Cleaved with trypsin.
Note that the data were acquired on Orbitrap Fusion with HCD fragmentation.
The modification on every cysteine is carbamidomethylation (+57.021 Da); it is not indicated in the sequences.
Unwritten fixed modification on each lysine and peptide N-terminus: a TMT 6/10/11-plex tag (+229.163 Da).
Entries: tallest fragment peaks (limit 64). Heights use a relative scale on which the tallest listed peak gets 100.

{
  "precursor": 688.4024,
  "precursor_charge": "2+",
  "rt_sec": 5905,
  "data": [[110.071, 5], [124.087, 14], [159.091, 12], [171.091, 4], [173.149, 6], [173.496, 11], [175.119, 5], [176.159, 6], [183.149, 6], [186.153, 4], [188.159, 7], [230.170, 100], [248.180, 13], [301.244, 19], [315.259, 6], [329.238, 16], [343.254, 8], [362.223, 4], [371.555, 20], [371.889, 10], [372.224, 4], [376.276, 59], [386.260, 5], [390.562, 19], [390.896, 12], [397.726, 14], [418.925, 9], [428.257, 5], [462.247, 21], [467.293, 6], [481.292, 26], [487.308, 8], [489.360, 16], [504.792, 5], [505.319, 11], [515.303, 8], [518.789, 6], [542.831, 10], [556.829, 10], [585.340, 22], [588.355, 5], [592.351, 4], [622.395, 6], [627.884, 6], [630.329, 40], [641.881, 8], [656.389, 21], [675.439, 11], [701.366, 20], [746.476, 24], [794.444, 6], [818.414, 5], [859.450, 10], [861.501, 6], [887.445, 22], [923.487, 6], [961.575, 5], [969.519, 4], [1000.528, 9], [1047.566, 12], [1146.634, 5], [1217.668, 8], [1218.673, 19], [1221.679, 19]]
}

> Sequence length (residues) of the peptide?
8 residues in total.

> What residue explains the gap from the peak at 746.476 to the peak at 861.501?
The two peaks differ by 115.025; this matches aspartate (D), residue mass 115.027.

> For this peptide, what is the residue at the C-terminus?
It is lysine (K).

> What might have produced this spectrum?
VGEDAWIK [99%]

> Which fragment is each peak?
376.276  y1+ +K
489.360  y2+ +I
675.439  y3+ +W
746.476  y4+ +A
861.501  y5+ +D
1047.566  y7+ +GE
329.238  b1+ +V
386.260  b2+ +G
515.303  b3+ +E
630.329  b4+ +D
701.366  b5+ +A
887.445  b6+ +W
1000.528  b7+ +I
301.244  a1+
487.308  a3+
859.450  a6+
159.091  imm W
230.170  intact tag

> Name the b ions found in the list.
b1, b2, b3, b4, b5, b6 and b7.

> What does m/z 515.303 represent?
m/z 515.303 is labelled b3+, which refers to the first 3 residues (VGE), charge 1+.

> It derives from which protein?
Titin (A0A480SN35), residues 15489 to 15496; the same sequence is also encoded elsewhere (other genes: 19).